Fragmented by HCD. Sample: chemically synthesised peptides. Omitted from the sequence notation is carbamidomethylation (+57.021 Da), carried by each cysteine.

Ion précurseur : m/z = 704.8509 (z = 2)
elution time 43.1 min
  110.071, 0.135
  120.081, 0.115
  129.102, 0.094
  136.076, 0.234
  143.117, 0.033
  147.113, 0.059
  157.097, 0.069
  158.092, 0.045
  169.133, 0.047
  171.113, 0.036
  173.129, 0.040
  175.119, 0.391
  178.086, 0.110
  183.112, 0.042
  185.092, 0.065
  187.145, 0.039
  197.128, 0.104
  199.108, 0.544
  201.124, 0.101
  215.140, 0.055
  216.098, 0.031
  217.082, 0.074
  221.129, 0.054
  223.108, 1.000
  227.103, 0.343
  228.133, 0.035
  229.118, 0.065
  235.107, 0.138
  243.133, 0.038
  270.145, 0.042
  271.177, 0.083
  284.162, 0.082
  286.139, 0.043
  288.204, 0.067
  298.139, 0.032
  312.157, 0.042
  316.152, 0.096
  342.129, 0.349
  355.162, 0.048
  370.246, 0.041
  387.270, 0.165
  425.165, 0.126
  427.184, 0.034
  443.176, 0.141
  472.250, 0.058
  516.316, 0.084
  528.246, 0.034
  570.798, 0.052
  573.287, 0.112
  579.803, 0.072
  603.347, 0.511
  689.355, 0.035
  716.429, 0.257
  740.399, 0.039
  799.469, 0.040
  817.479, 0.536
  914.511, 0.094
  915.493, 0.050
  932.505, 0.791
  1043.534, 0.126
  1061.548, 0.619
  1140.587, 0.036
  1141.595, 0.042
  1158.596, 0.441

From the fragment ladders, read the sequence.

The precursor m/z of 704.8509 at charge 2+ translates to a neutral mass of 1407.687 Da.

y series, read from the C-terminus, beginning at water plus a proton (19.018):
y1 175.119: +156.101 = R
y2 288.204: +113.085 = L/I
y3 387.270: +99.066 = V
y4 516.316: +129.046 = E
y5 603.347: +87.031 = S
y6 716.429: +113.082 = L/I
y7 817.479: +101.050 = T
y8 932.505: +115.026 = D
y9 1061.548: +129.043 = E
y10 1158.596: +97.048 = P
What remains between the final y ion and the whole peptide (MH+)? 250.10 = a gap, perhaps S + Y

That gives [250.10]PEDTLSEVLR; these steps do not settle the rest. Mass does not tell L from I, so L stands for either.

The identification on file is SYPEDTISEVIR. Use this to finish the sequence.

250.10 = SY (calculated 250.095)
Total: 1407.688 Da calculated, 1407.687 Da from the precursor.

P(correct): 0.99
Annotation: y(1) = 175.119; y(2) = 288.204; y(3) = 387.270; y(4) = 516.316; y(5) = 603.347; y(6) = 716.429; y(7) = 817.479; y(8) = 932.505; y(9) = 1061.548; y(10) = 1158.596; y(10)++ = 579.803; y(1)-NH3 = 158.092; y(2)-NH3 = 271.177; y(3)-NH3 = 370.246; y(7)-H2O = 799.469; y(9)-H2O = 1043.534; y(10)-H2O = 1140.587; y(10)-H2O++ = 570.798; a(2) = 223.108; internal IS-CO = 173.129; internal IS-H2O = 183.112; internal TI-CO = 187.145; internal TI-H2O = 197.128; internal PE-CO = 199.108; internal IS = 201.124; internal TI = 215.140; internal DT = 217.082; internal PE = 227.103; internal EV = 229.118; internal SEV-H2O = 298.139; internal SEV = 316.152; internal PED = 342.129; internal PEDT = 443.176; imm Y = 136.076; y(10)-H2O 13C = 1141.595